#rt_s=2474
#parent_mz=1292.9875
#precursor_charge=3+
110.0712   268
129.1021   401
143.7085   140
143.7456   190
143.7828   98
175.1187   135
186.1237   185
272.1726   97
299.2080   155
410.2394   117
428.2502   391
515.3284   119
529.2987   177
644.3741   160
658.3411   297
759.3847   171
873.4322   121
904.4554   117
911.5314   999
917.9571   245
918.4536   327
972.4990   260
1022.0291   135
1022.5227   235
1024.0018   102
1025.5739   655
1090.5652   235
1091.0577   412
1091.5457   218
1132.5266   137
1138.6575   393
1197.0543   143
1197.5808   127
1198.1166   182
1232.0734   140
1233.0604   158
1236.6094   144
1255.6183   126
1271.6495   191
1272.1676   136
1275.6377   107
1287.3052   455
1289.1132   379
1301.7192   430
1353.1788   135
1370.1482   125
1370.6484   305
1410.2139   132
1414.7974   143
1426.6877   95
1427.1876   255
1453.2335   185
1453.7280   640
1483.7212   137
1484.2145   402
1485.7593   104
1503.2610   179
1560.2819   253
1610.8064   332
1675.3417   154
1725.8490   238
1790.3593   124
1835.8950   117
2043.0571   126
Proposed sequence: LGKETETNVSNYFTLHPDSEEALYLNPAVEVLQR [confident]
Elemental formula: C172H266N44O58; Mass error: +4.9 ppm; Bond coverage: 19 of 33; From protein: HNH Cas9-type domain-containing protein (Amuc_2010, B2UP49); Observed mass: 3875.941 Da; Order not fixed by the main ion series: L1-K3, S10-F13, T14-L15, P17-D18, S19-A22, P27-V29, V31-Q33
Peaks accounted for: y8 = 911.5314; y9 = 1025.5739; precursor-NH3(3+) = 1287.3052; y11 = 1301.7192; y19(2+)+i = 1091.0577; y10 = 1138.6575; b4 = 428.2502; b16(2+)+i = 918.4536; b24(2+)+i = 1370.6484; b6 = 658.3411; imm H = 110.0712; b9 = 972.4990; b25(2+)+i = 1427.1876; b16(2+) = 917.9571; y19(2+) = 1090.5652; y18(2+)+i = 1022.5227; int(GK) = 186.1237; y25(2+) = 1453.2335; b5 = 529.2987; b7 = 759.3847; y5 = 644.3741; b3 = 299.2080; y12 = 1414.7974; b22(2+) = 1232.0734; b13 = 1483.7212; y1 = 175.1187; y18(2+) = 1022.0291; y18 = 2043.0571; b24(2+) = 1370.1482; b8 = 873.4322; y4 = 515.3284; b4-H2O = 410.2394; b18(2+) = 1024.0018; b25(2+) = 1426.6877

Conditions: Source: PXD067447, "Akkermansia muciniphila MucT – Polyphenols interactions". The sample material stems from Akkermansia muciniphila ATCC BAA-835. Experimental condition: strain: MucT (ATCC BAA-835); material: cells; medium: basal medium; treatment: vehicle control; time: 21 h. Cleaved with trypsin. Spectra were acquired by HCD fragmentation; the instrument was Orbitrap Exploris 480.